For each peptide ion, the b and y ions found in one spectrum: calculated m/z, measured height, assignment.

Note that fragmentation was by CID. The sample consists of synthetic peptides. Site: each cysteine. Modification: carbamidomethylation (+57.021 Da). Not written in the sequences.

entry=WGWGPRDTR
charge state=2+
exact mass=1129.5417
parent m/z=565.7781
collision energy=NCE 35
M/Z|int|assignment
175.119|4|y1
244.108|3|b2
274.151|1|y4(2+)
276.167|56|y2
351.188|2|y6(2+)
391.194|4|y3
428.198|1|b7(2+)
430.187|4|b3
444.228|5|y7(2+)
472.738|2|y8(2+)
487.209|5|b4
547.295|33|y4
584.262|3|b5
644.347|3|y5
701.369|3|y6
740.363|5|b6
855.390|100|b7
887.448|5|y7
944.470|1|y8
956.437|6|b8

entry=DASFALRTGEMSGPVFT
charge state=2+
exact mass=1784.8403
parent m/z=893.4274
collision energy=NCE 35
M/Z|int|assignment
267.134|3|y2
274.103|1|b3
366.202|1|y3
421.172|1|b4
460.235|1|b9(2+)
463.255|7|y4
492.209|3|b5
520.277|10|y5
524.757|1|b10(2+)
590.277|1|b11(2+)
591.285|1|y11(2+)
605.293|4|b6
607.309|12|y6
633.793|1|b12(2+)
662.304|2|b13(2+)
683.345|1|y13(2+)
710.830|6|b14(2+)
738.349|14|y7
756.879|3|y14(2+)
760.364|49|b15(2+)
761.394|35|b7
800.395|4|y15(2+)
833.898|100|b16(2+)
835.914|6|y16(2+)
862.442|15|b8
867.392|4|y8
919.463|10|b9
924.413|5|y9
1025.461|19|y10
1048.506|25|b10
1179.546|42|b11
1181.562|14|y11
1266.578|31|b12
1294.646|6|y12
1323.600|20|b13
1365.683|3|y13
1420.653|1|b14
1512.752|1|y14
1519.721|18|b15
1599.784|1|y15
1666.789|1|b16

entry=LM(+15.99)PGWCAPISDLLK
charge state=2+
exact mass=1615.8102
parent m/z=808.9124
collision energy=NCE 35
M/Z|int|assignment
261.127|2|b2
358.180|1|b3
373.281|1|y3
393.242|1|y7(2+)
415.201|1|b4
488.308|1|y4
575.340|1|y5
601.280|3|b5
630.326|1|y11(2+)
678.853|100|y12(2+)
688.424|1|y6
752.370|1|y13(2+)
761.311|1|b6
785.477|3|y7
832.348|1|b7
856.514|3|y8
929.401|1|b8
1016.544|7|y9
1042.485|1|b9
1129.517|1|b10
1202.624|2|y10
1244.544|1|b11
1259.645|1|y11
1356.698|21|y12
1357.628|8|b12
1470.712|1|b13

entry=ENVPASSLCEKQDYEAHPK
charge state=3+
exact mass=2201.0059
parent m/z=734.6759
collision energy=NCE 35
M/Z|int|assignment
244.093|2|b2
244.166|2|y2
343.161|3|b3
372.687|1|y6(2+)
381.224|1|y3
430.201|1|y7(2+)
440.214|1|b4
452.262|1|y4
494.230|1|y8(2+)
511.251|1|b5
558.278|1|y9(2+)
581.304|1|y5
598.283|1|b6
608.287|1|b11(2+)
672.317|1|b12(2+)
685.315|1|b7
702.814|3|y11(2+)
729.830|1|b13(2+)
744.367|1|y6
759.356|1|y12(2+)
798.399|1|b8
802.872|5|y13(2+)
811.362|1|b14(2+)
846.388|9|y14(2+)
859.394|2|y7
881.907|5|y15(2+)
911.402|1|b16(2+)
930.433|100|y16(2+)
958.430|1|b9
979.931|6|b17(2+)
979.967|6|y17(2+)
987.453|1|y8
1028.458|1|b18(2+)
1036.989|1|y18(2+)
1087.472|1|b10
1115.548|1|y9
1215.567|1|b11
1244.591|1|y10
1343.626|1|b12
1404.621|1|y11

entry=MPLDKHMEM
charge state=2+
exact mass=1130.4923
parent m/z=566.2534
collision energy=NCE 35
M/Z|int|assignment
229.101|3|b2
274.104|1|y4(2+)
279.101|3|y2
293.157|1|b5(2+)
338.151|1|y5(2+)
342.185|11|b3
361.686|1|b6(2+)
395.665|1|y6(2+)
410.141|4|y3
427.207|4|b7(2+)
452.207|16|y7(2+)
457.212|13|b4
491.728|67|b8(2+)
500.733|100|y8(2+)
547.200|11|y4
585.307|8|b5
675.295|11|y5
722.365|3|b6
790.322|14|y6
853.406|17|b7
903.406|16|y7
982.448|3|b8
1000.459|20|y8

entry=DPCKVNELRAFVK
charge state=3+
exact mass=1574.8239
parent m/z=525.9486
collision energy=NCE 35
M/Z|int|assignment
147.113|1|y1
197.128|1|y3(2+)
213.087|3|b2
246.181|4|y2
251.110|1|b4(2+)
310.698|1|y5(2+)
367.240|100|y6(2+)
373.118|7|b3
393.250|1|y3
431.761|1|y7(2+)
464.287|2|y4
478.729|1|b8(2+)
501.213|4|b4
538.317|42|y9(2+)
556.779|1|b9(2+)
592.298|3|b10(2+)
600.281|3|b5
602.364|52|y10(2+)
620.388|2|y5
665.832|18|b11(2+)
682.379|45|y11(2+)
714.324|1|b6
715.366|50|b12(2+)
730.906|3|y12(2+)
733.472|1|y6
843.367|17|b7
862.515|1|y7
956.451|1|b8
976.557|1|y8
1075.626|1|y9
1112.552|1|b9
1183.589|1|b10
1203.721|1|y10

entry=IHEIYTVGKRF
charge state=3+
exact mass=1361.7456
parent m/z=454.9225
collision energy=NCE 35
M/Z|int|assignment
166.086|4|y1
190.600|1|b3(2+)
225.645|1|y3(2+)
247.142|1|b4(2+)
251.150|22|b2
254.156|3|y4(2+)
303.690|5|y5(2+)
322.187|2|y2
328.674|1|b5(2+)
354.214|3|y6(2+)
379.198|1|b6(2+)
380.193|5|b3
428.732|1|b7(2+)
435.745|4|y7(2+)
450.282|1|y3
457.243|1|b8(2+)
492.287|10|y8(2+)
493.277|2|b4
507.304|24|y4
521.290|1|b9(2+)
556.809|100|y9(2+)
599.341|1|b10(2+)
606.372|6|y5
625.338|14|y10(2+)
656.340|2|b5
707.420|3|y6
757.388|4|b6
856.456|1|b7
870.483|2|y7
913.478|1|b8
983.567|1|y8
1041.573|1|b9
1112.610|1|y9

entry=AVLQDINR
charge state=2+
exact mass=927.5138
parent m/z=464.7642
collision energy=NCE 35
M/Z|int|assignment
171.113|18|b2
175.119|2|y1
284.197|14|b3
289.162|9|y2
323.169|2|y5(2+)
379.711|100|y6(2+)
402.246|8|y3
412.255|8|b4
429.246|4|y7(2+)
517.273|30|y4
527.282|6|b5
640.366|5|b6
645.331|41|y5
754.409|2|b7
758.416|60|y6
857.484|1|y7

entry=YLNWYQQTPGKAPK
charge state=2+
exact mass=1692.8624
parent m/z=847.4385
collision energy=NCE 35
M/Z|int|assignment
244.166|9|y2
277.155|6|b2
315.203|24|y3
391.198|22|b3
443.298|7|y4
500.319|5|y5
559.304|7|y10(2+)
577.277|17|b4
597.372|100|y6
652.343|15|y11(2+)
690.341|1|b11(2+)
698.420|60|y7
709.365|76|y12(2+)
725.859|2|b12(2+)
740.340|17|b5
765.907|23|y13(2+)
774.386|5|b13(2+)
826.478|35|y8
868.399|9|b6
954.537|43|y9
996.457|16|b7
1097.505|28|b8
1117.600|92|y10
1194.558|2|b9
1251.579|4|b10
1303.679|28|y11
1379.674|15|b11
1417.722|11|y12
1450.711|58|b12
1547.764|1|b13

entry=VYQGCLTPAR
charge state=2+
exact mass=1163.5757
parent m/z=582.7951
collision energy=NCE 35
M/Z|int|assignment
175.119|4|y1
246.156|2|y2
263.139|19|b2
279.174|1|y5(2+)
343.209|98|y3
359.189|2|y6(2+)
387.700|1|y7(2+)
391.198|20|b3
444.257|61|y4
448.219|6|b4
451.729|88|y8(2+)
533.261|29|y9(2+)
557.341|26|y5
608.250|8|b5
717.371|22|y6
721.334|30|b6
774.393|100|y7
822.381|48|b7
902.451|63|y8
919.434|1|b8
990.471|5|b9
1065.515|1|y9

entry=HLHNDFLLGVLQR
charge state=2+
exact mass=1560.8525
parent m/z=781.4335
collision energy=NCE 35
M/Z|int|assignment
251.150|15|b2
303.178|2|y2
343.221|1|y6(2+)
388.209|2|b3
416.262|9|y3
439.219|1|b7(2+)
473.298|1|y8(2+)
502.252|2|b4
515.330|3|y4
524.272|1|b9(2+)
572.352|22|y5
587.833|1|y10(2+)
617.279|17|b5
630.348|1|b11(2+)
656.362|100|y11(2+)
685.436|15|y6
694.378|1|b12(2+)
712.904|27|y12(2+)
764.347|36|b6
798.520|10|y7
877.432|8|b7
945.588|27|y8
990.516|15|b8
1047.537|2|b9
1060.615|14|y9
1146.605|10|b10
1174.658|33|y10
1259.690|2|b11
1311.717|60|y11
1387.748|4|b12
1424.801|2|y12

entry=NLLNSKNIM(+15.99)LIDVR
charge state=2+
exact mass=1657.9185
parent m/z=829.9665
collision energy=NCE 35
M/Z|int|assignment
274.187|63|y2
341.218|11|b3
389.214|17|y3
438.255|3|y7(2+)
455.261|7|b4
495.276|1|y8(2+)
502.298|8|y4
522.779|1|b9(2+)
542.293|8|b5
559.324|6|y9(2+)
579.321|1|b10(2+)
602.840|3|y10(2+)
615.382|11|y5
635.863|2|b11(2+)
659.861|27|y11(2+)
670.388|11|b6
693.376|3|b12(2+)
716.403|41|y12(2+)
742.911|4|b13(2+)
762.418|30|y6
772.945|21|y13(2+)
784.431|26|b7
875.502|14|y7
897.515|14|b8
989.545|62|y8
1044.551|6|b9
1117.640|18|y9
1157.635|6|b10
1204.672|31|y10
1270.719|18|b11
1318.715|33|y11
1385.746|100|b12
1431.799|7|y12
1484.814|8|b13

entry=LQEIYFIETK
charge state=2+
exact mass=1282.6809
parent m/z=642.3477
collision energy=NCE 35
M/Z|int|assignment
242.150|28|b2
248.160|6|y2
371.193|20|b3
377.203|9|y3
400.713|1|y6(2+)
457.255|1|y7(2+)
484.277|17|b4
490.287|10|y4
521.776|1|y8(2+)
585.806|8|y9(2+)
637.356|6|y5
647.340|1|b5
794.408|6|b6
800.419|50|y6
907.492|8|b7
913.503|30|y7
1036.535|5|b8
1042.546|100|y8
1137.583|2|b9
1170.604|1|y9

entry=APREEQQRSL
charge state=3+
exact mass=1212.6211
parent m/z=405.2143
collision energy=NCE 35
M/Z|int|assignment
132.102|3|y1
169.097|5|b2
219.134|5|y2
227.624|2|b4(2+)
252.150|7|y4(2+)
292.145|21|b5(2+)
316.180|10|y5(2+)
325.198|18|b3
356.175|80|b6(2+)
375.235|45|y3
380.701|1|y6(2+)
420.204|15|b7(2+)
445.222|1|y7(2+)
454.241|4|b4
498.254|18|b8(2+)
503.294|97|y4
523.273|51|y8(2+)
541.771|50|b9(2+)
571.799|100|y9(2+)
583.283|22|b5
631.352|10|y5
711.342|6|b6
760.395|1|y6